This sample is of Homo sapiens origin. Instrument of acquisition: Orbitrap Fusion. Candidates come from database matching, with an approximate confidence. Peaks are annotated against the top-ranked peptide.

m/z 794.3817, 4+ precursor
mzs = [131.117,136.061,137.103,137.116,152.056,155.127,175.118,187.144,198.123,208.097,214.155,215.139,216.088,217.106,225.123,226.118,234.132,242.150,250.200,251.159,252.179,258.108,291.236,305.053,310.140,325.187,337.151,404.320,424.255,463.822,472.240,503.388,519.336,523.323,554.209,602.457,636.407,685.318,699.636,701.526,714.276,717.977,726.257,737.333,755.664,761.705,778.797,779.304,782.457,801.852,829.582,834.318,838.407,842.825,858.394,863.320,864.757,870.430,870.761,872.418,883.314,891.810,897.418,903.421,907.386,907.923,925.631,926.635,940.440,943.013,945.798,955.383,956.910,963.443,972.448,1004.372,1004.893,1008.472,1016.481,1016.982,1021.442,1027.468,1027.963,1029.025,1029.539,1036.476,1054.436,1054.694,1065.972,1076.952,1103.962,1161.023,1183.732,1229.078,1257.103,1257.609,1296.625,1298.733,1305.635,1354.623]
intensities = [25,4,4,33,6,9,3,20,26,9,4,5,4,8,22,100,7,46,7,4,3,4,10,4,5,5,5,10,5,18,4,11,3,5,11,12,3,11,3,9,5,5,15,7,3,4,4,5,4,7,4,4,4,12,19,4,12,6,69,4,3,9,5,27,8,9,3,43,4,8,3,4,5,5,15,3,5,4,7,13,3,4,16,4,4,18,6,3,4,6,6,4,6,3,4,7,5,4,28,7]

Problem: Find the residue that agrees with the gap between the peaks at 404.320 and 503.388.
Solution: The match is valine (V): gap 99.068, residue mass 99.068.

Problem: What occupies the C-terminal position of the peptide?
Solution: Lysine (K).

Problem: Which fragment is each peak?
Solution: [(155.127, "y1"), (291.236, "y2"), (404.320, "y3"), (503.388, "y4"), (602.457, "y5"), (701.526, "y6"), (829.582, "y7"), (926.635, "y8"), (463.822, "y8^2+"), (1054.694, "y9"), (1183.732, "y10"), (782.457, "y13^2+"), (1354.623, "y23^2+"), (903.421, "y23^3+"), (242.150, "b2"), (137.116, "y1-18"), (519.336, "y9-17^2+"), (943.013, "y16-98^2+"), (1257.103, "y22-98^2+"), (1305.635, "y23-98^2+"), (225.123, "b2-17"), (214.155, "a2"), (310.140, "internal-PPD"), (325.187, "internal-PQV"), (424.255, "internal-PQVV"), (523.323, "internal-PQVVV"), (554.209, "internal-PPDED"), (636.407, "internal-PQVVVL"), (1257.609, "y22-98^2+ isotope")]

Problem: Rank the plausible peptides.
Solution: IQPQPPDEDGDHS[Phospho]DK[Label:13C(6)15N(2)]EDEQPQVVVLK[Label:13C(6)15N(2)]K[Label:13C(6)15N(2)]
Probability correct: 99%

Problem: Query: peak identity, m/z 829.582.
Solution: The peak at m/z 829.582 is the ion y7, which here means the last 7 residues (QVVVLKK), charge 1+.